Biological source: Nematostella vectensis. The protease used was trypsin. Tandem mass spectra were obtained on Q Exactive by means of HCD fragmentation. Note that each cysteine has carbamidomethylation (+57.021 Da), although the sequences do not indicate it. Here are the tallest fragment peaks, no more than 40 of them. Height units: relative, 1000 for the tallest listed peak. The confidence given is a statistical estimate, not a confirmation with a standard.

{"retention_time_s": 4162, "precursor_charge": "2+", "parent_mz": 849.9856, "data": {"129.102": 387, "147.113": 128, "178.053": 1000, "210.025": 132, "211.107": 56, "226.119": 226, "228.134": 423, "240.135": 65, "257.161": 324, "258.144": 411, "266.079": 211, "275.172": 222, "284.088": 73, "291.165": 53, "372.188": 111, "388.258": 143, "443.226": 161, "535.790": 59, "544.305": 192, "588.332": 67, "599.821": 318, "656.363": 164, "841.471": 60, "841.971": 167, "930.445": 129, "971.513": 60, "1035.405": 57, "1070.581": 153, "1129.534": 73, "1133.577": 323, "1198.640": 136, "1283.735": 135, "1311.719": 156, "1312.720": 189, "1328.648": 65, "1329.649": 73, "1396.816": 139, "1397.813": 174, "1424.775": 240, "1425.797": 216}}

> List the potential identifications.
VQFGRPLASNQLIQK
Chance of being right: 0.99
Alternative assignments: none

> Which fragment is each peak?
147.113 is y1 +K, 275.172 is y2 +Q, 388.258 is y3 +I, 228.134 is b2 +VQ, 588.332 is b5 +FGR, 1070.581 is b10, 535.790 is b10²⁺, 1198.640 is b11 +Q, 599.821 is b11²⁺, 1311.719 is b12 +L, 656.363 is b12²⁺, 1424.775 is b13 +I, 129.102 is y1-H2O, 257.161 is y2-H2O, 258.144 is y2-NH3, 211.107 is b2-NH3, 1396.816 is a13, 841.471 is prec-NH3²⁺, 443.226 is int. SNQL, 1312.720 is b12+i, 1397.813 is a13+i